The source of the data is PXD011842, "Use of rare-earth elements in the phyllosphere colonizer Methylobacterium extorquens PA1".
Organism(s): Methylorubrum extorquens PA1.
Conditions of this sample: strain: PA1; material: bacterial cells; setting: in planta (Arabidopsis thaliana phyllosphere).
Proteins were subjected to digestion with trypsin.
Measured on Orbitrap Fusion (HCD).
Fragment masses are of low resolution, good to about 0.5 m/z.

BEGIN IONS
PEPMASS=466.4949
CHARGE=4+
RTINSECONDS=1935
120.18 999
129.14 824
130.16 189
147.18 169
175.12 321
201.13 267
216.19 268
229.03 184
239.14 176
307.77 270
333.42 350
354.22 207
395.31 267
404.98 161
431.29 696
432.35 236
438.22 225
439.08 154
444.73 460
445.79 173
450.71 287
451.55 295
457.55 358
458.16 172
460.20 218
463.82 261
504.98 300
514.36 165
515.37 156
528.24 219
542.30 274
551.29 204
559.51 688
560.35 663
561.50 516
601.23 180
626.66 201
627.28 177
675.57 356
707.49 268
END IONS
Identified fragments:
y1 +R 175.12
y4 +GAK 431.29
y4^2 216.19
y6 +FE 707.49
y6^2 354.22
y7^2 +T 404.98
y9^2 +AE 504.98
y11^2 +MI 627.28
y12^2 +P 675.57
y12^3 450.71
b4 514.36
b8^2 463.82
b9^2 +E 528.24
y5-H2O 542.30
Imm-F 120.18
y4 13C 432.35
Assignment: FKTHPMIAETFEGAKR (0.99)
Modified residues: none
Calculated monoisotopic mass: 1861.9509 Da
Share of listed intensity explained: 41%
Precursor neutral mass: 1861.950 Da
Order not fixed by the main ion series: F1-H4, M6-I7, F11-E12, G13-K15